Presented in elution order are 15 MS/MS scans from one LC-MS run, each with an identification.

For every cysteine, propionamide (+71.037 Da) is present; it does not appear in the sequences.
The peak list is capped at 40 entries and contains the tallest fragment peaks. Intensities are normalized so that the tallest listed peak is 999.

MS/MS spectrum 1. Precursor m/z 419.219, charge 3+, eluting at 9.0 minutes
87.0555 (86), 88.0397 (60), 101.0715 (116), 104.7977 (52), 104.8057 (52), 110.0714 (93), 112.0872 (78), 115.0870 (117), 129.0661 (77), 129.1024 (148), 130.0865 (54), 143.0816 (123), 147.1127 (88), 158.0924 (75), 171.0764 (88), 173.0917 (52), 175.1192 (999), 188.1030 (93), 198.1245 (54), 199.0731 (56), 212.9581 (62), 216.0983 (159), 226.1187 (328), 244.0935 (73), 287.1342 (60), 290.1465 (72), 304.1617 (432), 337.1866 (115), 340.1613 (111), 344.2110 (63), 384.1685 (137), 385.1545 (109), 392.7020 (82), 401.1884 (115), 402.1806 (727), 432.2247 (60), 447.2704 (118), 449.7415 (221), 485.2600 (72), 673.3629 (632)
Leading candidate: NTAAPQPESGKR
Probability correct: 99%
Matched intensity: 59%; Order not shown by the fragments: N1-T2, P5-Q6, P7-E8, S9-K11
Annotated peaks:
* 175.1192 = y1+
* 447.2704 = y4+
* 673.3629 = y6+
* 337.1866 = y6++
* 449.7415 = y8++
* 485.2600 = y9++
* 216.0983 = b2+
* 287.1342 = b3+
* 158.0924 = y1-NH3+
* 392.7020 = y7-NH3++
* 199.0731 = b2-NH3+
* 340.1613 = b4-H2O+
* 87.0555 = a1+
* 188.1030 = a2+
* 115.0870 = internal AA-CO
* 143.0816 = internal AA
* 173.0917 = internal TA
* 198.1245 = internal PQ-CO
* 226.1187 = internal PQ
* 101.0715 = Imm-Q
* 112.0872 = Imm-R-NH3

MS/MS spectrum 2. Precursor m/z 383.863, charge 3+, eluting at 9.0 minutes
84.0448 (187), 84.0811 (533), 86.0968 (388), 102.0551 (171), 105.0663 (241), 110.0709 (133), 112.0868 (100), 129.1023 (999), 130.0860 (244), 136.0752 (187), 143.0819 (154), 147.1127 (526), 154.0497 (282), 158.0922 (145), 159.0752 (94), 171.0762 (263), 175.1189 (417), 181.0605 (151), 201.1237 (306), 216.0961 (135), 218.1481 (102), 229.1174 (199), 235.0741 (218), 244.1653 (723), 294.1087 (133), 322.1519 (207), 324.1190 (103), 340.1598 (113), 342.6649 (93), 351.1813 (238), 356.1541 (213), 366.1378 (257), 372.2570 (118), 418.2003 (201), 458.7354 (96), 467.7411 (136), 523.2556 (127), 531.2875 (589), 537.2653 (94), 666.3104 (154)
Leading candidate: SQGTDKDISAK
Probability correct: 90%
Matched intensity: 41%; Order not shown by the fragments: S1-Q2, G3-S9
Annotated peaks:
* 147.1127 = y1+
* 218.1481 = y2+
* 467.7411 = y9++
* 216.0961 = b2+
* 129.1023 = y1-H2O+
* 130.0860 = y1-NH3+
* 201.1237 = y2-NH3+
* 458.7354 = y9-H2O++
* 523.2556 = y10-NH3++
* 356.1541 = b4-H2O+
* 84.0448 = Imm-Q-NH3
* 84.0811 = Imm-K-NH3
* 86.0968 = Imm-L/I

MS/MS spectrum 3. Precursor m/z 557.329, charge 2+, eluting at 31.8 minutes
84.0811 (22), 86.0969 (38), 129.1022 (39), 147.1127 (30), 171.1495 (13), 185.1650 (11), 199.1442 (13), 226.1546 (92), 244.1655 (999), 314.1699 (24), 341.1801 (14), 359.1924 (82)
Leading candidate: EKTVVALEPK
Probability correct: 90%
Matched intensity: 99%; Order not shown by the fragments: E1-T3, V4-E8
Annotated peaks:
* 147.1127 = y1+
* 244.1655 = y2+
* 359.1924 = b3+
* 129.1022 = y1-H2O+
* 226.1546 = y2-H2O+
* 341.1801 = b3-H2O+
* 171.1495 = internal VV-CO
* 199.1442 = internal VV
* 314.1699 = internal ALE
* 84.0811 = Imm-K-NH3
* 86.0969 = Imm-L/I

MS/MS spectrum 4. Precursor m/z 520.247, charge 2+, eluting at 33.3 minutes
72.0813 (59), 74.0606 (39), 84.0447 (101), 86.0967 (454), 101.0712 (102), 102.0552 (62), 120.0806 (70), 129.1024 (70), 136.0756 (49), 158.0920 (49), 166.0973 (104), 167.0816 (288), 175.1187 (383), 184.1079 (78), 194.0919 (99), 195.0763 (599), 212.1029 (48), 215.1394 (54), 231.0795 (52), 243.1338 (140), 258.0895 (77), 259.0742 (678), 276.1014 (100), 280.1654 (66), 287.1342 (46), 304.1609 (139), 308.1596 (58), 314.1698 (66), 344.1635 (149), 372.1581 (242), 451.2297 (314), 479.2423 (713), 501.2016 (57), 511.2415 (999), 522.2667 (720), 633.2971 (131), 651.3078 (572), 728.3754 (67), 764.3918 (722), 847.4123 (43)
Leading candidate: QM[Oxidation]LEAFER
Probability correct: 99%
Matched intensity: 71%; Order not shown by the fragments: Q1-M2
Annotated peaks:
* 175.1187 = y1+
* 304.1609 = y2+
* 451.2297 = y3+
* 522.2667 = y4+
* 651.3078 = y5+
* 764.3918 = y6+
* 276.1014 = b2+
* 158.0920 = y1-NH3+
* 287.1342 = y2-NH3+
* 633.2971 = y5-H2O+
* 212.1029 = b2-CH4SO+
* 258.0895 = b2-H2O+
* 259.0742 = b2-NH3+
* 372.1581 = b3-NH3+
* 501.2016 = b4-NH3+
* 101.0712 = a1+
* 511.2415 = prec-H2O++
* 215.1394 = internal LE-CO
* 243.1338 = internal LE
* 314.1698 = internal LEA
* 84.0447 = Imm-E-H2O
* 86.0967 = Imm-L/I
* 102.0552 = Imm-E
* 120.0806 = Imm-F

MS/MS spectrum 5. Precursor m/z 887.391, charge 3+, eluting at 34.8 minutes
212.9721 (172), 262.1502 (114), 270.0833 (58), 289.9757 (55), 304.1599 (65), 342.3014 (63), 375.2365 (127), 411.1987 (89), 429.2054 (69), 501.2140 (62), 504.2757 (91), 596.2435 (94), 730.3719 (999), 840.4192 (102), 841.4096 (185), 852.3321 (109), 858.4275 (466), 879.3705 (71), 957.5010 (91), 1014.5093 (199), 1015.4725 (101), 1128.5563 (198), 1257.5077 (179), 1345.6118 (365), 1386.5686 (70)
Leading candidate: DSQHQGPYTDGAQM[Oxidation]NGVQPEEISR
Probability correct: 90%
Matched intensity: 70%; Order not shown by the fragments: D1-Q5, G6-A12, Q13-M14, P19-E20, S23-R24
Annotated peaks:
* 262.1502 = y2+
* 375.2365 = y3+
* 504.2757 = y4+
* 730.3719 = y6+
* 858.4275 = y7+
* 957.5010 = y8+
* 1014.5093 = y9+
* 1128.5563 = y10+
* 596.2435 = b5+
* 1257.5077 = b12+
* 852.3321 = b16++
* 840.4192 = y7-H2O+
* 841.4096 = y7-NH3+

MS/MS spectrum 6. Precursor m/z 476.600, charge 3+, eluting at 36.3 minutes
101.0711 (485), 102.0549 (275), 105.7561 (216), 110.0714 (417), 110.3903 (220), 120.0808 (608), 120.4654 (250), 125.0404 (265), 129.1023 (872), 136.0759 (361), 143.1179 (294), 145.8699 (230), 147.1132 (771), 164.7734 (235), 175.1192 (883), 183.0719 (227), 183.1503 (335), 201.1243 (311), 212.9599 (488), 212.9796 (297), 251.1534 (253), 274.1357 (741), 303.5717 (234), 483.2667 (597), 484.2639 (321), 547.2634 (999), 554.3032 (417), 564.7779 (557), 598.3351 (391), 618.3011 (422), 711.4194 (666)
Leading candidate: KVVPCLVAPM[Oxidation]AGR
Probability correct: 90%
Matched intensity: 38%; Order not shown by the fragments: K1-C5, P9-G12
Annotated peaks:
* 175.1192 = y1+
* 547.2634 = y5+
* 274.1357 = y5++
* 618.3011 = y6+
* 598.3351 = b5+
* 711.4194 = b6+
* 483.2667 = y5-CH4SO+
* 554.3032 = b10-H2O++

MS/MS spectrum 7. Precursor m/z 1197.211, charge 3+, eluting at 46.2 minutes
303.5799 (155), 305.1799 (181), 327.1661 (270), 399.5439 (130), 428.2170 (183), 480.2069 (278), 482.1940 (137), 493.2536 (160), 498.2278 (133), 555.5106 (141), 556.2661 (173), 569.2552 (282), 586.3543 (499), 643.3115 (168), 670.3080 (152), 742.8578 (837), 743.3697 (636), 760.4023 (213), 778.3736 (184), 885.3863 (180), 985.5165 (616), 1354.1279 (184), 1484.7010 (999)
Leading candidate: [Acetyl]-AEPSAATQSPSVSSSSSGAESSAPGGGSGSPGACPALGTK
Probability correct: 90%
Matched intensity: 84%; Order not shown by the fragments: A1-A5, Q8-S9, P10-S22, P24-S30, P31-A33, P35-L37, G38-K40
Annotated peaks:
* 305.1799 = y3+
* 586.3543 = y6+
* 760.4023 = y7+
* 985.5165 = y10+
* 493.2536 = y10++
* 1484.7010 = y17+
* 742.8578 = y17++
* 778.3736 = y18++
* 498.2278 = b5+
* 569.2552 = b6+
* 670.3080 = b7+
* 885.3863 = b9+
* 743.3697 = y7-NH3+
* 480.2069 = b5-H2O+
* 327.1661 = internal PSAA
* 556.2661 = internal PSAATQ

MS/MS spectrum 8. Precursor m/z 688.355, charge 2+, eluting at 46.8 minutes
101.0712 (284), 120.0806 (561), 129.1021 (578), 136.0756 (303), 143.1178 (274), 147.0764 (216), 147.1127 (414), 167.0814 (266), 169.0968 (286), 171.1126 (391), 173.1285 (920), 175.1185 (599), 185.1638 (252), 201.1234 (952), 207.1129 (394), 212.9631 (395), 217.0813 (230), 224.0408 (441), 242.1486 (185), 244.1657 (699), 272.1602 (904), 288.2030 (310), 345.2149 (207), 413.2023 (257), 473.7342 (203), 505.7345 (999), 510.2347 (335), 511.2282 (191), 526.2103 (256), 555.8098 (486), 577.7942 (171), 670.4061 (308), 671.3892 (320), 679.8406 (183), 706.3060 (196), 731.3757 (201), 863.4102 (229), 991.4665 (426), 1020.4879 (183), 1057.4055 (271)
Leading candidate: SLALQQM[Oxidation]WGTPK
Probability correct: 99%
Matched intensity: 38%; Order not shown by the fragments: S1-L2, Q6-G9
Annotated peaks:
* 147.1127 = y1+
* 244.1657 = y2+
* 345.2149 = y3+
* 863.4102 = y7+
* 991.4665 = y8+
* 201.1234 = b2+
* 272.1602 = b3+
* 129.1021 = y1-H2O+
* 173.1285 = a2+
* 679.8406 = prec-NH3++
* 101.0712 = Imm-Q

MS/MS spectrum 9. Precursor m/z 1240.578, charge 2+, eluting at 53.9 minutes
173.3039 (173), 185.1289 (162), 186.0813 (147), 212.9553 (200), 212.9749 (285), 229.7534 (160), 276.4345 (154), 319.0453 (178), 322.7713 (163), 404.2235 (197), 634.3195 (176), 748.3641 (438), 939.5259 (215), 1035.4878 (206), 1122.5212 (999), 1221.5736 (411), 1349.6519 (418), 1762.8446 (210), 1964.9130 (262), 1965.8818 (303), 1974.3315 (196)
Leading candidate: LAEAMDSGQDLQVSCLNTEQTR
Probability correct: 90%
Matched intensity: 62%; Order not shown by the fragments: L1-A2, E3-M5, D6-S7, G8-L11, C15-L16, T18-E19, Q20-R22
Annotated peaks:
* 404.2235 = y3+
* 634.3195 = y5+
* 748.3641 = y6+
* 1035.4878 = y8+
* 1122.5212 = y9+
* 1221.5736 = y10+
* 1349.6519 = y11+
* 1762.8446 = y15+
* 1964.9130 = y17+
* 185.1289 = b2+

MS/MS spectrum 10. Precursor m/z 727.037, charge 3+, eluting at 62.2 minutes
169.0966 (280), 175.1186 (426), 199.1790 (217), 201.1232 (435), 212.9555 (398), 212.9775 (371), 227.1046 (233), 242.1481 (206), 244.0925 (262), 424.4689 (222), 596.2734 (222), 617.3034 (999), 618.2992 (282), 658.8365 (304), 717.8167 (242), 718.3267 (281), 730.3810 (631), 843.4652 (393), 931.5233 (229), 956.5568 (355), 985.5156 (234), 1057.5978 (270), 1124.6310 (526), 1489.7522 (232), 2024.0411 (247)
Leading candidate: EAQDLGPESQPALLLGQQER
Probability correct: 90%
Matched intensity: 48%; Order not shown by the fragments: E1-Q10, P11-A12, G16-E19
Annotated peaks:
* 175.1186 = y1+
* 617.3034 = y5+
* 730.3810 = y6+
* 843.4652 = y7+
* 956.5568 = y8+
* 1124.6310 = y10+
* 596.2734 = b6-H2O+
* 169.0966 = internal PA
* 244.0925 = internal QD

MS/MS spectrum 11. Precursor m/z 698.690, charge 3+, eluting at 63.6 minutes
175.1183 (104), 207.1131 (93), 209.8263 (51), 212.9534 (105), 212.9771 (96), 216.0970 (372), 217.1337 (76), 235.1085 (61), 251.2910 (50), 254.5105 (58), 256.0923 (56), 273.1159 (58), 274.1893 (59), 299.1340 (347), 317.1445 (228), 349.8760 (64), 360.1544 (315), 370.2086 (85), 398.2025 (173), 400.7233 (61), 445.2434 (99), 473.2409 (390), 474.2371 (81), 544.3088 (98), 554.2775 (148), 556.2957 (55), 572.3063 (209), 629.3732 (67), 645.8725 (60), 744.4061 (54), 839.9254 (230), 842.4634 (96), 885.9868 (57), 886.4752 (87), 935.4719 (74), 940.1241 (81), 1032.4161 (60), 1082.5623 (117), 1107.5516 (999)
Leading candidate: TNTVPFDLVPHEDGAGVAVR
Probability correct: 90%
Matched intensity: 68%; Order not shown by the fragments: T1-N2, P5-V9, P10-E12, G14-A18
Annotated peaks:
* 175.1183 = y1+
* 274.1893 = y2+
* 629.3732 = y7+
* 744.4061 = y8+
* 1107.5516 = y11+
* 554.2775 = y11++
* 839.9254 = y16++
* 216.0970 = b2+
* 317.1445 = b3+
* 299.1340 = b3-H2O+
* 398.2025 = b4-H2O+
* 360.1544 = internal PFD
* 445.2434 = internal TVPF
* 473.2409 = internal PFDL
* 572.3063 = internal PFDLV

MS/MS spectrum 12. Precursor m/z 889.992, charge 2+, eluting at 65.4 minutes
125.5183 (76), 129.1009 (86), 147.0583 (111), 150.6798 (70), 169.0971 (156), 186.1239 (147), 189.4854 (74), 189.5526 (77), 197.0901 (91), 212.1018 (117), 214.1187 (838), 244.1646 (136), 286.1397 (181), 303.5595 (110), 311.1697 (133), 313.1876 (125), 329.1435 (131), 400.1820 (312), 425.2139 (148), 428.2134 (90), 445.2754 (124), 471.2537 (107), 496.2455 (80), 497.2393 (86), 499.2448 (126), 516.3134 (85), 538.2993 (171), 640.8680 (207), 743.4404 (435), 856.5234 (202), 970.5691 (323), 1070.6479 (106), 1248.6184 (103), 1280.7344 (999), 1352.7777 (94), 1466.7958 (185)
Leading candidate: VNVDAPNVNIGGLAANLK
Probability correct: 99%
Matched intensity: 80%; Order not shown by the fragments: V1-N2, P6-V8, G11-L13, A15-K18
Annotated peaks:
* 445.2754 = y4+
* 516.3134 = y5+
* 743.4404 = y8+
* 856.5234 = y9+
* 970.5691 = y10+
* 1280.7344 = y13+
* 640.8680 = y13++
* 1466.7958 = y15+
* 214.1187 = b2+
* 313.1876 = b3+
* 428.2134 = b4+
* 129.1009 = y1-H2O+
* 197.0901 = b2-NH3+
* 186.1239 = a2+
* 169.0971 = internal AP
* 212.1018 = internal PN
* 286.1397 = internal VDA
* 311.1697 = internal PNV
* 329.1435 = internal NVD
* 400.1820 = internal NVDA
* 425.2139 = internal PNVN
* 538.2993 = internal PNVNI

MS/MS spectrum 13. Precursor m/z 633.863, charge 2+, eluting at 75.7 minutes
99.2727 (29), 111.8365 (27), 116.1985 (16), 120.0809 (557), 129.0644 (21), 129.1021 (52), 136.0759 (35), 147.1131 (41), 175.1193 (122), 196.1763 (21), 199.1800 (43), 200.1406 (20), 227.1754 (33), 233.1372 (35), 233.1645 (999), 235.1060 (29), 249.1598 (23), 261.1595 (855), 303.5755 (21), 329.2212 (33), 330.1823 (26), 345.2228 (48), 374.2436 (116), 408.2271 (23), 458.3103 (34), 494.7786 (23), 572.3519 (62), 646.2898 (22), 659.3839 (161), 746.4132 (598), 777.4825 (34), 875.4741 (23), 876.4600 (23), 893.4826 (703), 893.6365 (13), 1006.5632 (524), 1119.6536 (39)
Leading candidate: FLLFSSNLAVR
Probability correct: 99%
Matched intensity: 91%; Order not shown by the fragments: A9-V10
Annotated peaks:
* 175.1193 = y1+
* 345.2228 = y3+
* 458.3103 = y4+
* 572.3519 = y5+
* 659.3839 = y6+
* 746.4132 = y7+
* 893.4826 = y8+
* 1006.5632 = y9+
* 1119.6536 = y10+
* 261.1595 = b2+
* 374.2436 = b3+
* 875.4741 = y8-H2O+
* 876.4600 = y8-NH3+
* 494.7786 = y9-H2O++
* 233.1645 = a2+
* 199.1800 = internal LL-CO
* 227.1754 = internal LL
* 235.1060 = internal FS
* 120.0809 = Imm-F

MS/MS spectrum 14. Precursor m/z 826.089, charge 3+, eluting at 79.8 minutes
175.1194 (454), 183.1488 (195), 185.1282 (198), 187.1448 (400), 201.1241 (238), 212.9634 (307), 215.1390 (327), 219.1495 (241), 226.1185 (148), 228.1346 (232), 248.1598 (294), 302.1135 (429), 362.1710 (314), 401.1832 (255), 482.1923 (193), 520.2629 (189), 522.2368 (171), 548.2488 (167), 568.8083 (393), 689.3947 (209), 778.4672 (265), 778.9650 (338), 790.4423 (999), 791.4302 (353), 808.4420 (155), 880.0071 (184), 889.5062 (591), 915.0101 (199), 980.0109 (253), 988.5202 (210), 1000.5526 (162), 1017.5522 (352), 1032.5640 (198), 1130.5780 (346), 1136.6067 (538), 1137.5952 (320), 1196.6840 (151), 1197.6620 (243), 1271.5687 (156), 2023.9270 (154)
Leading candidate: VFDWIEANLNEQQVTSNTLVR
Probability correct: 90%
Matched intensity: 27%; Order not shown by the fragments: V1-D3, I5-Q13, S16-V20
Annotated peaks:
* 175.1194 = y1+
* 689.3947 = y6+
* 790.4423 = y7+
* 889.5062 = y8+
* 362.1710 = b3+
* 548.2488 = b4+
* 1000.5526 = y9-NH3+
* 219.1495 = a2+

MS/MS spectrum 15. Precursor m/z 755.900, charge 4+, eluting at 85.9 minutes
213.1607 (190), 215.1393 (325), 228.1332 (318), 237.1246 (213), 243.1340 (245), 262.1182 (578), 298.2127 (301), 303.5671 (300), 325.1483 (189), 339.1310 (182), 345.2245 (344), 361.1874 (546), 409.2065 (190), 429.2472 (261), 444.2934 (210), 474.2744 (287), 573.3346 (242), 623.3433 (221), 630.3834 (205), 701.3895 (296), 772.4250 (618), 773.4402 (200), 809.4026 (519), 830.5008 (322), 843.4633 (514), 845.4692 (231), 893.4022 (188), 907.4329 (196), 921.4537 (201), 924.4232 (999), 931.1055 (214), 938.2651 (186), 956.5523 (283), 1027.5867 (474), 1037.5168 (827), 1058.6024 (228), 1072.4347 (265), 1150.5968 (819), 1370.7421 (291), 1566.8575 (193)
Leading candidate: TQDVNYM[Oxidation]FGIVGIPVTEIALAAQEVGIR
Probability correct: 90%
Matched intensity: 30%; Order not shown by the fragments: T1-G9, I10-I13, P14-V15, T16-I18, G26-R28
Annotated peaks:
* 345.2245 = y3+
* 444.2934 = y4+
* 573.3346 = y5+
* 701.3895 = y6+
* 772.4250 = y7+
* 843.4633 = y8+
* 956.5523 = y9+
* 1027.5867 = y10+
* 1370.7421 = y13+
* 1566.8575 = y15+
* 1072.4347 = b9+
* 298.2127 = internal IAL
Probable second peptide in the scan: GGFVLLDGETFEVK (2+), giving b3+ 262.1182, b4+ 361.1874, y7+ 809.4026, y8+ 924.4232, y10+ 1150.5968

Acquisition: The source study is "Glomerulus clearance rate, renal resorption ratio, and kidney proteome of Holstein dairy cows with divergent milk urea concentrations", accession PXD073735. Sample organism: Bos taurus. Sample details: strain: German Holstein; material: kidney cortex and medulla; medium: total mixed ration, 15% crude protein. Proteins were proteolysed with trypsin. Spectra from Q Exactive HF.